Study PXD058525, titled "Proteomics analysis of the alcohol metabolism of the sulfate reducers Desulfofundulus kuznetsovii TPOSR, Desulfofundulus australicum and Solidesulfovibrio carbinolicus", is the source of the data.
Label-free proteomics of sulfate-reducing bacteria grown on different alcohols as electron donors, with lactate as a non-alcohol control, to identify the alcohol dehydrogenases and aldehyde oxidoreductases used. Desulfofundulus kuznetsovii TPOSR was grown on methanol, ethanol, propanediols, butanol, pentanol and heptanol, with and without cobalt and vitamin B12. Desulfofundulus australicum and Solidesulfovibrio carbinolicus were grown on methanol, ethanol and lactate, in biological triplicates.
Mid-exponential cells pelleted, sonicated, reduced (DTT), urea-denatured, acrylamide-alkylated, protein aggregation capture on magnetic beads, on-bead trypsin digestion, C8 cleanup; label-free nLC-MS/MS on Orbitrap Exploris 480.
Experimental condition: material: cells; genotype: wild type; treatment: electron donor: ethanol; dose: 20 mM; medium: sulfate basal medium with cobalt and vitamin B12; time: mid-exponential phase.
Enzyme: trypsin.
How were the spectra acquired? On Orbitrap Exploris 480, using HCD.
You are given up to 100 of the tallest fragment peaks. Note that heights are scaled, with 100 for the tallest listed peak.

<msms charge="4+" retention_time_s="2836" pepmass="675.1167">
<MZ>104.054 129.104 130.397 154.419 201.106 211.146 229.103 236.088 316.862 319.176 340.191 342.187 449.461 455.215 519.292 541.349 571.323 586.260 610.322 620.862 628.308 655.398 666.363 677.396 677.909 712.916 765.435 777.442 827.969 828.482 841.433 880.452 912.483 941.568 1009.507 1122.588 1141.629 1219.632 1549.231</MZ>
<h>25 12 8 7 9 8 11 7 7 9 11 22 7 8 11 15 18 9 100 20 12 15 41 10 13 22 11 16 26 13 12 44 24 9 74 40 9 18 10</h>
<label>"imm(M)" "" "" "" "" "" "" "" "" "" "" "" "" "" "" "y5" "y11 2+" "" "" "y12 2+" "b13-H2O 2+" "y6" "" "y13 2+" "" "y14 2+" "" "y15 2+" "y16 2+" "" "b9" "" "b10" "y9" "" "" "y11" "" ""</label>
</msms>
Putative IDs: {"GEGDVKALAAMTEALVAEASKNPVLGR": "highly likely"}
Molecular formula: C115H197N33O39S
Error: +7.8 ppm
Explained intensity: 31%
Bond coverage: 11 of 26
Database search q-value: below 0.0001
Protein: Hydrophobe/amphiphile efflux-1 family RND transporter (C3Y92_13040, A0A4P6HPS4)
Protein positions: 687-713